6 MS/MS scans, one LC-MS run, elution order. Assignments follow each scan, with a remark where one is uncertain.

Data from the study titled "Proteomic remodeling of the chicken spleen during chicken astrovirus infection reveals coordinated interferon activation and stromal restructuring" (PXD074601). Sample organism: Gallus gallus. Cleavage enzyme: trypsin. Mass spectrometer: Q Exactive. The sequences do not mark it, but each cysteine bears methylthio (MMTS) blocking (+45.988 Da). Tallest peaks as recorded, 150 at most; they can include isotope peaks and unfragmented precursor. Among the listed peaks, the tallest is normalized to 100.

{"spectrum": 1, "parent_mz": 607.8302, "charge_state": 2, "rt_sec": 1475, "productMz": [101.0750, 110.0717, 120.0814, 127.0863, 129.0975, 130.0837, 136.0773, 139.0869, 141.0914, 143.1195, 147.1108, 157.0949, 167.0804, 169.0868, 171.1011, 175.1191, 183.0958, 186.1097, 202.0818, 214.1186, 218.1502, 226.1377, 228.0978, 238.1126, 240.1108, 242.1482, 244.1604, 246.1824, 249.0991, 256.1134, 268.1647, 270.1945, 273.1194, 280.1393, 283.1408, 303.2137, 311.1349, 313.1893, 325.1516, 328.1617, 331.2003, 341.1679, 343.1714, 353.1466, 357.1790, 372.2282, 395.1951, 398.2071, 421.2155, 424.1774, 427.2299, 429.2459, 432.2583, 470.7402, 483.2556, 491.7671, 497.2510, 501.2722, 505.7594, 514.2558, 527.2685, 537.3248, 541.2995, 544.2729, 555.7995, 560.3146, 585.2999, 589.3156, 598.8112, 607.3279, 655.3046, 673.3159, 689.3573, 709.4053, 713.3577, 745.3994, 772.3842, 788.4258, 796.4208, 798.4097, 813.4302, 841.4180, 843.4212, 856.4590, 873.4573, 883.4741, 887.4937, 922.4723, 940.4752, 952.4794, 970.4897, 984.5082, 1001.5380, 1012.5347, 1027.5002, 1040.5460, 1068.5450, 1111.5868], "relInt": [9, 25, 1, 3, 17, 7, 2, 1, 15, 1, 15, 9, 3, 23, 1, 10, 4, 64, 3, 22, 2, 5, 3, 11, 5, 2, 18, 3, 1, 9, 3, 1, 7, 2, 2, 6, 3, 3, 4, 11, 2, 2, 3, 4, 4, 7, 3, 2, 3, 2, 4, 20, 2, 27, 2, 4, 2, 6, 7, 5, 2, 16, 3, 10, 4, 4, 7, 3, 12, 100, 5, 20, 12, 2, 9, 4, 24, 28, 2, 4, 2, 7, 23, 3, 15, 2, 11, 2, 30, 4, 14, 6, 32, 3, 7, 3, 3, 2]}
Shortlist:
#1 RLPSSPASSSPK isolated at M+1 (45%)
#2 RADELQQQVK (10%)
The fragments do not clearly separate these candidates.
Neutral mass: 1213.646 Da (M+1 peak)
Labelled peaks (best match):
147.11: y1+
331.20: y3+
270.19: b2+
541.30: b5+
709.41: b7+
796.42: b8+
883.47: b9+
970.49: b10+
130.08: y1-NH3+
313.19: y3-H2O+
280.14: y6-NH3++
1040.55: y11-NH3+
952.48: b10-H2O+
598.81: precursor-NH3++
607.33: precursor++

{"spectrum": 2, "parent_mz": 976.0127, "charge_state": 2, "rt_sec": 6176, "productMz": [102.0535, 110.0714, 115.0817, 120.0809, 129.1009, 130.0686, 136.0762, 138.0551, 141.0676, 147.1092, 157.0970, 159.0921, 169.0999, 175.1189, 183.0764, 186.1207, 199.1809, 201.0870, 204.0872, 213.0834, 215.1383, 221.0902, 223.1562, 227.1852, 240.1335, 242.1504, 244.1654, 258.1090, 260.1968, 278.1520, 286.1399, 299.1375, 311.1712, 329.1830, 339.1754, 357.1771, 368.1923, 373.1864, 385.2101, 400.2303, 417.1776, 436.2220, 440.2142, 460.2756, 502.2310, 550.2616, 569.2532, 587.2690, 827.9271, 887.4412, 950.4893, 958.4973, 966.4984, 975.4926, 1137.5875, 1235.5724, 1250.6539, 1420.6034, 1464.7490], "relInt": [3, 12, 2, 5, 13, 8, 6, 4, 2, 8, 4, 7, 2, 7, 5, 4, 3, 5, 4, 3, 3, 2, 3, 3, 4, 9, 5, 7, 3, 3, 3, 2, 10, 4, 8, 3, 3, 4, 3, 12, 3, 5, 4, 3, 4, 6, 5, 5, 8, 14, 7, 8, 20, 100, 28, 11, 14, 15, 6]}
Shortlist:
#1 EAGVETLIHISHLNASMK isolated at M+1 (98%)
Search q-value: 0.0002
Neutral mass: 1950.011 Da (M+1 peak)
Labelled peaks:
278.15: y2+
436.22: y4+
550.26: y5+
887.44: y8+
1137.59: y10+
1250.65: y11+
201.09: b2+
258.11: b3+
357.18: b4+
587.27: b6+
950.49: b9+
129.10: y1-H2O+
183.08: b2-H2O+
569.25: b6-H2O+
827.93: b16-H2O++
102.05: a1+
329.18: a4+
966.50: precursor-H2O++
157.10: internal GV
215.14: internal TL
286.14: internal GVE
110.07: immonium H

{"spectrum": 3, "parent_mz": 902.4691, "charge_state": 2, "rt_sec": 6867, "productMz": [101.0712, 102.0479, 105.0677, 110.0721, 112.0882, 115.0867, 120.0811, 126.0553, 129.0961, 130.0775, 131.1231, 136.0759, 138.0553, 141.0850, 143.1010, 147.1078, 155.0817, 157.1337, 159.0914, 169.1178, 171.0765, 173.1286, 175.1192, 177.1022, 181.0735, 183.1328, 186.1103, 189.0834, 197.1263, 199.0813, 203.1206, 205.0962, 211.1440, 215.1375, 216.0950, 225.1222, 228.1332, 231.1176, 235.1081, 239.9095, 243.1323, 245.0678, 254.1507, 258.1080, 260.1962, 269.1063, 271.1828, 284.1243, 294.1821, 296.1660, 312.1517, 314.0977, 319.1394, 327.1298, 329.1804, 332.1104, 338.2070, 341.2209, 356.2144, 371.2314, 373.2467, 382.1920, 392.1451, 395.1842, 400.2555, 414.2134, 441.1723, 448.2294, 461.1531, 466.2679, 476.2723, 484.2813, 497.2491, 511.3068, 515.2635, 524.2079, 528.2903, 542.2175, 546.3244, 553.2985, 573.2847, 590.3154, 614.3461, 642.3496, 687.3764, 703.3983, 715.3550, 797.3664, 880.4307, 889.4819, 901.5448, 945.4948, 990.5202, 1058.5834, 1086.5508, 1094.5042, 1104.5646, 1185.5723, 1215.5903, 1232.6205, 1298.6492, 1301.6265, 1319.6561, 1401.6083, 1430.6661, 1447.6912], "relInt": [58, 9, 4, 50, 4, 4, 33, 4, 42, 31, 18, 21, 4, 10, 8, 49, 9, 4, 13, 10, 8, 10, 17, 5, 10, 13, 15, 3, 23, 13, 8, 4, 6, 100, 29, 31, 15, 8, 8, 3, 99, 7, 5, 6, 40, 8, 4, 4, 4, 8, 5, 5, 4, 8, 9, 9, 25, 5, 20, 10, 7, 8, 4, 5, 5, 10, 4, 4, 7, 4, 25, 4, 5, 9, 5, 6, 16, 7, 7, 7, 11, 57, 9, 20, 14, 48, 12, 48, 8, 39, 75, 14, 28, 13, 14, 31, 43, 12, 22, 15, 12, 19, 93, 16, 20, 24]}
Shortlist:
#1 ELLQSQNTWLNSELK isolated at M+1 (99%)
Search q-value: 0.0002
Source protein: Nucleoprotein TPR (TPR, A0A8V0ZIK0)
Residues: 274-288
Neutral mass: 1802.924 Da (M+1 peak)
Labelled peaks:
260.20: y2+
476.27: y4+
590.32: y5+
703.40: y6+
889.48: y7+
990.52: y8+
1104.56: y9+
1232.62: y10+
1319.66: y11+
1447.69: y12+
243.13: b2+
356.21: b3+
484.28: b4+
371.23: y3-H2O+
573.28: y5-NH3+
1086.55: y9-H2O+
1215.59: y10-NH3+
1301.63: y11-H2O+
1430.67: y12-NH3+
715.36: y12-H2O++
225.12: b2-H2O+
338.21: b3-H2O+
466.27: b4-H2O+
553.30: b5-H2O+
215.14: a2+
228.13: internal LN
329.18: internal LQS
414.21: internal WLN
515.26: internal NTWL
101.07: immonium Q
159.09: immonium W

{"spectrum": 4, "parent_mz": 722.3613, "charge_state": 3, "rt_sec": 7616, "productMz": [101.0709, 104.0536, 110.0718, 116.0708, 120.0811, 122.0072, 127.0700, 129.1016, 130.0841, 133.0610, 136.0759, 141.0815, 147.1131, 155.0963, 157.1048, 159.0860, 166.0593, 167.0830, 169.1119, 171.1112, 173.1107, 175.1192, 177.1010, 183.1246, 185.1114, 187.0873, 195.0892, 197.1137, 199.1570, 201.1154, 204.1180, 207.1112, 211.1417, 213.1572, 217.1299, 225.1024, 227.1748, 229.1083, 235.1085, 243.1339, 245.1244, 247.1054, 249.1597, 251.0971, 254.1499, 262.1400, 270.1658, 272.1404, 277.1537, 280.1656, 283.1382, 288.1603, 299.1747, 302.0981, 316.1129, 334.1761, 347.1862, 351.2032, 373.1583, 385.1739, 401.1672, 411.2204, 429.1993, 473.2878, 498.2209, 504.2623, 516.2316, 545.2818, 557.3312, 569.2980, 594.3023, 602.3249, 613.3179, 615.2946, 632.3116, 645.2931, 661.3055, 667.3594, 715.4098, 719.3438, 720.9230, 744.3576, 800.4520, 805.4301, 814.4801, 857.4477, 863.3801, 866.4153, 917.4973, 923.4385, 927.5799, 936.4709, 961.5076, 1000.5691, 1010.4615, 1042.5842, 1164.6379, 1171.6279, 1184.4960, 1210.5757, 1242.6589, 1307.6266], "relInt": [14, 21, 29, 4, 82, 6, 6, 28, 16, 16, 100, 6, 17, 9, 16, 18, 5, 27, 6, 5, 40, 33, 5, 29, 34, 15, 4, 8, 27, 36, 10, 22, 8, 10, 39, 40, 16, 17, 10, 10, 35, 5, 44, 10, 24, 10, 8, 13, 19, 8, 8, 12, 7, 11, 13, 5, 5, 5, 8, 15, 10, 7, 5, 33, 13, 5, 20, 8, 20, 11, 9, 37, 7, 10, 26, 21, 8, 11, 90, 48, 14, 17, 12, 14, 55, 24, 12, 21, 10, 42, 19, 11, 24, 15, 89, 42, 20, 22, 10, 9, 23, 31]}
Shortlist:
#1 MLVEGDVLPSISGFSSQQNR isolated at M+1 (99%)
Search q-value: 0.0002
Source protein: Chromosome 6 open reading frame 58 (C6orf58, A0A8V0XDY7)
Residues: 361-380
Neutral mass: 2164.062 Da (M+1 peak)
Labelled peaks:
175.12: y1+
545.28: y4+
632.31: y5+
719.34: y6+
866.42: y7+
923.44: y8+
1010.46: y9+
1210.58: y11+
1307.63: y12+
645.29: b6+
744.36: b7+
857.45: b8+
272.14: y2-NH3+
615.29: y5-NH3+
936.47: b9-H2O+
302.10: internal EGD
401.17: internal VEGD
101.07: immonium Q
104.05: immonium M
120.08: immonium F

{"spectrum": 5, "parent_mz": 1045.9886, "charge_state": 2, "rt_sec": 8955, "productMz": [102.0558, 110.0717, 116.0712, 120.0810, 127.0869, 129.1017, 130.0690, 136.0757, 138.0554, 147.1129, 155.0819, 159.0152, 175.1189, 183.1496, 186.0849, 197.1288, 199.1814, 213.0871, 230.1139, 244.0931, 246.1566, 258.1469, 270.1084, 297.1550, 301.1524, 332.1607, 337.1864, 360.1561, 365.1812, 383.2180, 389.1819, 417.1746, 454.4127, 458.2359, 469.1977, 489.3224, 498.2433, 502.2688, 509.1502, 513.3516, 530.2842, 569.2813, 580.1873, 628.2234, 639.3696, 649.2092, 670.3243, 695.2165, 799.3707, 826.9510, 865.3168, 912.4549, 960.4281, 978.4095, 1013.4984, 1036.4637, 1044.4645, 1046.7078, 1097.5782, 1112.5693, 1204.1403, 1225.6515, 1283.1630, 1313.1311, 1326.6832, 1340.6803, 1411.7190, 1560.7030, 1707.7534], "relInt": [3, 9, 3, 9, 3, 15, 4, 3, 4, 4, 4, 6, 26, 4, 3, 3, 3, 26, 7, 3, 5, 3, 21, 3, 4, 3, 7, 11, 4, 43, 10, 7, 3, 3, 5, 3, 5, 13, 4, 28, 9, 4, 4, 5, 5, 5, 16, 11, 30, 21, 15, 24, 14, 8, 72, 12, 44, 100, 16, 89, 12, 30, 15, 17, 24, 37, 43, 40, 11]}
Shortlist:
#1 LGPDFCADIVTIETADHAR isolated at M+1 (99%)
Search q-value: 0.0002
Source protein: Major vault protein (MVP, Q5ZMI4)
Residues: 519-537
Neutral mass: 2089.963 Da (M+1 peak)
Labelled peaks:
175.12: y1+
246.16: y2+
383.22: y3+
498.24: y4+
569.28: y5+
670.32: y6+
799.37: y7+
912.45: y8+
1013.50: y9+
1112.57: y10+
1225.65: y11+
1340.68: y12+
1411.72: y13+
1560.70: y14+
960.43: y17++
865.32: b8+
978.41: b9+
1707.75: b16+
365.18: b4-H2O+
127.09: internal GP-CO
155.08: internal GP
213.09: internal PD
270.11: internal GPD
360.16: internal PDF
417.17: internal GPDF
509.15: internal PDFC
580.19: internal PDFCA
695.22: internal PDFCAD
102.06: immonium E
110.07: immonium H
120.08: immonium F

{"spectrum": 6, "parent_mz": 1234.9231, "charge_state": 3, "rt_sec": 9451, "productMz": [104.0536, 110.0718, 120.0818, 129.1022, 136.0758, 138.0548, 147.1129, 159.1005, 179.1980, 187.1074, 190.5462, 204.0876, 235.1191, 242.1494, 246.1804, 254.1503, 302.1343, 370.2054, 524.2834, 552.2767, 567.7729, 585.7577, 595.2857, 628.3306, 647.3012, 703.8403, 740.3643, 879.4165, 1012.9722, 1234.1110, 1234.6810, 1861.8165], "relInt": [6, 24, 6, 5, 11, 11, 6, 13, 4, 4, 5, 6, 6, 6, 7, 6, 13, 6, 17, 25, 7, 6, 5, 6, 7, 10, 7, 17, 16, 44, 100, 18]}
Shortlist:
#1 SVDLHPTEPWMLASLYN(deam)GSVCVWNHETQTLVK isolated at M+1 (65%)
#2 SVDLHPTEPWMLASLYNGSVCVWNHETQTLVK isolated at M+2 (15%)
#3 SVDLHPTEPWMLASLYNGSVCVWN(deam)HETQTLVK isolated at M+1 (10%)
The extra dalton could be deamidation or an isotope peak.
Source protein: Coatomer subunit beta' (COPB2, A0A8V1A960)
Residues: 32-63
Neutral mass: 3701.747 Da (M+1 peak)
Labelled peaks (best match):
147.11: y1+
246.18: y2+
628.33: y10++
1012.97: y17++
187.11: b2+
302.13: b3+
552.28: b5+
879.42: b8+
647.30: b11++
703.84: b12++
129.10: y1-H2O+
524.28: a5+
235.12: internal HP
104.05: immonium M
110.07: immonium H
136.08: immonium Y